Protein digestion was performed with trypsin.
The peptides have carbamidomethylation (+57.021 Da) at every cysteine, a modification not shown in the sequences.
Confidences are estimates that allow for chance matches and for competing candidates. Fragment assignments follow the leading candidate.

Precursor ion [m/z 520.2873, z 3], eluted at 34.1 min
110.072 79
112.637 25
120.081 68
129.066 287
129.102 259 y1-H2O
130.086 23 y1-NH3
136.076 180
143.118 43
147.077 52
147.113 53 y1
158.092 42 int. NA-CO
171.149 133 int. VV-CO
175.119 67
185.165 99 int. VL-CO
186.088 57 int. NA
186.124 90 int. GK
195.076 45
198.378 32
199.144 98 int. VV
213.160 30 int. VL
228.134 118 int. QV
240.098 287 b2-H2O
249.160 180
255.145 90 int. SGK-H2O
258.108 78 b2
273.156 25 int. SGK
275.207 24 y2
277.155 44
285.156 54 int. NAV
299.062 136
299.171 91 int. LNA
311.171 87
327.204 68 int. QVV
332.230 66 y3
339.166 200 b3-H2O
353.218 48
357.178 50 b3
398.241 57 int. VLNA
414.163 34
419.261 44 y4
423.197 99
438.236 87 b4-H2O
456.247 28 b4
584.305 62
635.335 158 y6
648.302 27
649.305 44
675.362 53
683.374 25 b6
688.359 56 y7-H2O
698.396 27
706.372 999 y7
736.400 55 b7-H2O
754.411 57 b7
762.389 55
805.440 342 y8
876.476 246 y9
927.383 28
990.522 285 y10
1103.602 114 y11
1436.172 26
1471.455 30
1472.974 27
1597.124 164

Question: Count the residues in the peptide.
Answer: Residue count: 15.

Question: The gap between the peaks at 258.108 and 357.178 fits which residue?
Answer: gap=99.070; residue=valine (V); residue mass=99.068

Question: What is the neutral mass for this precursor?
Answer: M = (m/z − 1.00728) × 3 = 1557.840 Da.

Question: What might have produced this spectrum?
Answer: EQVVLNAVADTSGKK (confidence 0.99)

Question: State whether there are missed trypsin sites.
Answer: 1, on the C-terminal side of K14.

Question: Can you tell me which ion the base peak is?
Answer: The ion at m/z 706.372 is y7, corresponding to the last 7 residues (ADTSGKK), charge 1+.